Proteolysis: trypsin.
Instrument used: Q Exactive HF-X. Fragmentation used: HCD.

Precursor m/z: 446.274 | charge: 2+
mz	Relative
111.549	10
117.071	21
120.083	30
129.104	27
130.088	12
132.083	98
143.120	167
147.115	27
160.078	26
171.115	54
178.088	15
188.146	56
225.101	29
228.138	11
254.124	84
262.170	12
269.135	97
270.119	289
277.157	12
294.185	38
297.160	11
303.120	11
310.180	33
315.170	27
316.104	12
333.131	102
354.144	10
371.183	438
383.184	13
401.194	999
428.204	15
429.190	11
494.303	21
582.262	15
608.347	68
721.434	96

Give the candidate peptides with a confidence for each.
#1 GLINSLFK, near certain

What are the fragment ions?
120.083: imm. F | 129.104: y1-H2O | 130.088: y1-NH3 | 143.120: a2 | 147.115: y1 | 171.115: b2 | 277.157: y2-NH3 | 294.185: y2 | 494.303: y4 | 608.347: y5 | 721.434: y6